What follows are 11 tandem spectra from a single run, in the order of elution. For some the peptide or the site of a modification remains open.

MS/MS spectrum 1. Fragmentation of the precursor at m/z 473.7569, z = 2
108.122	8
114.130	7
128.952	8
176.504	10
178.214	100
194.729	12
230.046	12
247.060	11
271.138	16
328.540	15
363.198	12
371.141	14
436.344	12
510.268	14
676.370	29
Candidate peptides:
  GNVAK[GG]TSR 0.90
Chemical formula: C37H67N15O14
Matched intensity: 20%
Identified fragments:
mz,ion
271.138,b3
363.198,y3
676.370,y5

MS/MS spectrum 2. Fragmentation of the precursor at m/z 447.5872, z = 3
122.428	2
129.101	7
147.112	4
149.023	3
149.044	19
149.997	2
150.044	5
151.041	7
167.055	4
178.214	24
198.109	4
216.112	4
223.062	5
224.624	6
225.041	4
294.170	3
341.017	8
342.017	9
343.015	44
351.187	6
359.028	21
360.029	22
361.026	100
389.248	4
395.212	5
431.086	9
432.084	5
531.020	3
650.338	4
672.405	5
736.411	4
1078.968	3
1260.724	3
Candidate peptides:
  RHTPLSK[GG]LM[Oxidation]K 0.90
Chemical formula: C57H101N19O16S
Matched intensity: 9%
Identified fragments:
mz,ion
129.101,y1-18
147.112,y1
198.109,b3^2+
294.170,b2
395.212,b3
672.405,y5-64
736.411,y5

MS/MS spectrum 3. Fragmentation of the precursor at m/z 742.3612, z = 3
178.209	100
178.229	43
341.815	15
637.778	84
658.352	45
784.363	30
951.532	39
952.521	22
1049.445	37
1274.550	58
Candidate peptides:
  VK[GG]TSQPPVPQGEAEEDSQGK 0.60
Identified fragments:
mz,ion
637.778,y12^2+
658.352,b5
784.363,y15^2+
951.532,b8
1049.445,y10
1274.550,y12

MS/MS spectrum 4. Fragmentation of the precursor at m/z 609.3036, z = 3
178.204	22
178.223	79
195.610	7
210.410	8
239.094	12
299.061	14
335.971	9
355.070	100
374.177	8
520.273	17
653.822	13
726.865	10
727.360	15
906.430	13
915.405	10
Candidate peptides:
  MK[GG]FVYKEEHPFEK 0.75
  MKFVYK[GG]EEHPFEK 0.15
The site of the modification is ambiguous.
Identified fragments for the leading candidate:
mz,ion
520.273,y4
653.822,b9^2+
726.865,y11^2+
727.360,y11^2+ iso1
915.405,y7

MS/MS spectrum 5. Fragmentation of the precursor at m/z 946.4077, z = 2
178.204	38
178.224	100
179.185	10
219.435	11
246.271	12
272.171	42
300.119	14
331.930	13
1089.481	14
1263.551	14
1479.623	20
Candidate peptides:
  [Acetyl]-AADISESSGADC[Carbamidomethyl]K[GG]GDPR 0.90
Chemical formula: C73H118N24O33S
Matched intensity: 36%
Identified fragments:
mz,ion
272.171,y2
300.119,b3
1089.481,y9
1263.551,y11
1479.623,y13

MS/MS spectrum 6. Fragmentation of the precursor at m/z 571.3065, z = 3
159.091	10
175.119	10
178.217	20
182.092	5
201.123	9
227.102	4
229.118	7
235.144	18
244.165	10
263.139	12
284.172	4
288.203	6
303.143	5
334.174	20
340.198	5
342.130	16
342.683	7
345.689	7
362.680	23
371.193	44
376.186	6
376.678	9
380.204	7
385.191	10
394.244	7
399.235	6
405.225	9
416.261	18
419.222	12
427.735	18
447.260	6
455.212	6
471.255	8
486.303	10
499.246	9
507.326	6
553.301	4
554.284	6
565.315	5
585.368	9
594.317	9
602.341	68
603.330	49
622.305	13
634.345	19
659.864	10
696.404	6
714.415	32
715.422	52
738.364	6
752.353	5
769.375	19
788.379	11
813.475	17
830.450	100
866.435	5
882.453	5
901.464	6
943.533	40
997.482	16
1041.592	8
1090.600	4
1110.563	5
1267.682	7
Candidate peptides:
  HK[GG]NQFLDIWQLR 0.99
Chemical formula: C78H118N24O20
Matched intensity: 48%
Identified fragments:
mz,ion
159.091,immonium W
175.119,y1
182.092,b2-17^2+
201.123,internal-LD-28
229.118,internal-LD
288.203,y2
303.143,b4-17^2+
376.186,b5-18^2+
376.678,b5-17^2+
380.204,b2
385.191,b5^2+
399.235,y3-17
416.261,y3
499.246,b7^2+
602.341,y4
622.305,b4
715.422,y5
752.353,b5-17
769.375,b5
830.450,y6
882.453,b6
943.533,y7
997.482,b7
1090.600,y8
1110.563,b8

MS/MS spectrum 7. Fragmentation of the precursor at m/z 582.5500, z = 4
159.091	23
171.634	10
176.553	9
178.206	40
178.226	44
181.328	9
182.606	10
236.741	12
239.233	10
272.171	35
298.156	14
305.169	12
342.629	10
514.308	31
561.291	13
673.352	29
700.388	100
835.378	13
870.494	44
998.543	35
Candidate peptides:
  WKPPMIDNPSYQGIWK[GG]PR 0.90
Chemical formula: C108H159N29O27S
Matched intensity: 62%
Identified fragments:
mz,ion
159.091,immonium W
272.171,y2
298.156,b2-17
514.308,y3
673.352,y10^2+
700.388,y4
870.494,y6
998.543,y7

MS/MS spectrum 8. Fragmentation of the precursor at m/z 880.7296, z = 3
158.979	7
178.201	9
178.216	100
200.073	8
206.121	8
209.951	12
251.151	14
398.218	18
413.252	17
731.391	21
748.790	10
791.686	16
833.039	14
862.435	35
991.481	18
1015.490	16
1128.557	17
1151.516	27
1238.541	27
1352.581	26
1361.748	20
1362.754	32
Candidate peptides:
  GLK[GG]GTWEELC[Carbamidomethyl]NSC[Carbamidomethyl]EMENEVLK 0.90
Chemical formula: C109H174N30O40S3
Matched intensity: 43%
Identified fragments:
mz,ion
413.252,b3
731.391,y6
862.435,y7
991.481,y8
1015.490,b8
1128.557,b9
1151.516,y9
1238.541,y10
1352.581,y11

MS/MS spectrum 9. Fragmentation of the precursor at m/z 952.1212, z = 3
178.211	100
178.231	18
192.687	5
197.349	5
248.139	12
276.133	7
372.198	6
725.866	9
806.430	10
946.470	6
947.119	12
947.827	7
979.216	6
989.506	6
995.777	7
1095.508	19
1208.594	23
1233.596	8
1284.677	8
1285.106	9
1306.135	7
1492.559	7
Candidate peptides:
  QFLEC[Carbamidomethyl]AQNQGDIK[GG]LC[Carbamidomethyl]EGFNEVLK 0.90
Chemical formula: C122H192N34O41S2
Matched intensity: 34%
Identified fragments:
mz,ion
248.139,a2
276.133,b2
372.198,b3-17
725.866,y11^2+
806.430,y7
989.506,y16^2+
1095.508,y9
1208.594,y10
1233.596,y20^2+

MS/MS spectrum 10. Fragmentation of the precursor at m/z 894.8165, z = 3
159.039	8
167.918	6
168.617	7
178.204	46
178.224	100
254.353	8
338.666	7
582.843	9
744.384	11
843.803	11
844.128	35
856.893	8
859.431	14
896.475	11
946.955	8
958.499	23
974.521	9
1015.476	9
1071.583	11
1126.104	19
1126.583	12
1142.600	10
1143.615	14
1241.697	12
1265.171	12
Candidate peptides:
  VAYVSFGPHAGK[GG]LVAIVDVIDQNR 0.60
Identified fragments:
mz,ion
859.431,y7
958.499,y8
1071.583,y9
1241.697,y11

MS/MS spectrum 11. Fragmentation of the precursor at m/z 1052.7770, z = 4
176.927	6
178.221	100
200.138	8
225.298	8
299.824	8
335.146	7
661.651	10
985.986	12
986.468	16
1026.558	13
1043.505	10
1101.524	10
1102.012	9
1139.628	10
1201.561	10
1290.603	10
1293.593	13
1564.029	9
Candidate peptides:
  NIILEEGKEILVGDVGQTVDDPYATFVK[GG]M[Oxidation]LPDKDC[Carbamidomethyl]R 0.35
  NIILEEGKEILVGDVGQTVDDPYATFVKM[Oxidation]LPDK[GG]DC[Carbamidomethyl]R 0.25
The site of the modification is ambiguous.
Identified fragments for the leading candidate:
mz,ion
200.138,a2
335.146,y2
985.986,y15^2+
1026.558,b9
1043.505,y16^2+
1139.628,b10
1293.593,y21^2+

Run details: Species of origin: Homo sapiens. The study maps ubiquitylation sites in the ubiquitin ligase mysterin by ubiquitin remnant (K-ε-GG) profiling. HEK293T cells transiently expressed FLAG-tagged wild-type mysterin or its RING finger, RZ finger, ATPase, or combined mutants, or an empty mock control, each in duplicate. Conditions of this sample: strain: HEK293T; material: cells; genotype: mysterin ATPase mutant (K2426A/K2775A) overexpression; extract: K-ε-GG ubiquitin remnant peptide enrichment. The sample was digested using trypsin. Fragmentation was carried out by HCD, with Orbitrap Fusion Lumos as the instrument.